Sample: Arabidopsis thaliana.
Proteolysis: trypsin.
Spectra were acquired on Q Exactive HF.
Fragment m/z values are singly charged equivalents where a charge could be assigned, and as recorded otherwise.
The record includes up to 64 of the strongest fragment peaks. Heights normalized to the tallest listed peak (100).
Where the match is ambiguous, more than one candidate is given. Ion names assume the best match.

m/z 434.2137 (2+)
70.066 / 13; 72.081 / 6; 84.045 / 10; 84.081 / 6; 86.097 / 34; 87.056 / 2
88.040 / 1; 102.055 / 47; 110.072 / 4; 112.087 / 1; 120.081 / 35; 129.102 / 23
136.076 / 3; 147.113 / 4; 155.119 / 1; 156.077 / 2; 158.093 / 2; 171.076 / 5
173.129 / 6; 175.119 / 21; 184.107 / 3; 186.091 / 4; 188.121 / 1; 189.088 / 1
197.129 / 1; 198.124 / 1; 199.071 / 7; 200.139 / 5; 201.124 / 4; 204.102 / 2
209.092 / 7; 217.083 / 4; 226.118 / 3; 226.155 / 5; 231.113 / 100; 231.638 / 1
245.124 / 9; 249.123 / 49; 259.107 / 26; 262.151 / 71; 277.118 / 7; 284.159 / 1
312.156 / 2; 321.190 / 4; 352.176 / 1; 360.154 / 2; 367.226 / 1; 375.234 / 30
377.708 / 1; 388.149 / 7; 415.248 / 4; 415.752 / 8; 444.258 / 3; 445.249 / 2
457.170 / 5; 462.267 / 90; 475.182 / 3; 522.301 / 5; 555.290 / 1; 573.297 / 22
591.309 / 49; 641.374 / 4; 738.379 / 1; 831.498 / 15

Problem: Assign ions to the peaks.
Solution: 175.119: y1, 262.151: y2, 375.234: y3, 462.267: y4, 231.638: y4^2, 591.309: y5, 738.379: y6, 277.118: b2, 158.093: y1-NH3, 245.124: y2-NH3, 444.258: y4-H2O, 573.297: y5-H2O, 259.107: b2-H2O, 388.149: b3-H2O, 475.182: b4-H2O, 102.055: a1, 249.123: a2, 173.129: SI-CO internal, 189.088: ES-CO internal, 199.071: ES-H2O internal, 201.124: SI internal, 217.083: ES internal, 84.045: immonium E-H2O, 86.097: immonium L/I, 112.087: immonium R-NH3, 120.081: immonium F

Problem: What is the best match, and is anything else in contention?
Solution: EFESISR (99%)

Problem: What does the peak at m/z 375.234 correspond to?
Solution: The peak at m/z 375.234 comes from y3, that is, the last 3 residues (ISR), charge 1+.

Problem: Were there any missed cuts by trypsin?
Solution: No missed cleavages.

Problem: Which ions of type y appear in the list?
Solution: y1, y2, y3, y4, y5 and y6.